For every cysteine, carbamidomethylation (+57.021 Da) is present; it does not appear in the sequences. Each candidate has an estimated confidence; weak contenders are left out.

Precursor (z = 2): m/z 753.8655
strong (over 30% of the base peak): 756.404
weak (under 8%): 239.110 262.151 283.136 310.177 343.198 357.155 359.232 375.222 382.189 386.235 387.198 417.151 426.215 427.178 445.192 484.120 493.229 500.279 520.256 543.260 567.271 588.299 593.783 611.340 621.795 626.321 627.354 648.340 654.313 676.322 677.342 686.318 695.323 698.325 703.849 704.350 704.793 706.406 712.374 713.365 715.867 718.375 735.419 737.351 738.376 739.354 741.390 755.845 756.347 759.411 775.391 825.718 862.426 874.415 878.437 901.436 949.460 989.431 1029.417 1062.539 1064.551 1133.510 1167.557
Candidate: ESEVLSSVSPTESR
ID confidence: highly likely, 90%
Formula: C61H103N17O27 | Calculated monoisotopic mass: 1505.7209 Da | Precursor mass error: -3.0 ppm | Bond coverage: 6 of 13 | Measured neutral mass: 1505.716 Da | Order not fixed by the main ion series: E1-V4, S9-E12, S13-R14
Annotation: 262.151 y2 +SR | 676.322 y6 | 775.391 y7 +V | 862.426 y8 +S | 949.460 y9 +S | 1062.539 y10 +L | 445.192 b4 | 427.178 b4-H2O

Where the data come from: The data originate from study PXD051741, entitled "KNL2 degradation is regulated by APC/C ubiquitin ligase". Sample organism: Arabidopsis thaliana. The peptides come from proteins digested with trypsin. Data were collected on maXis.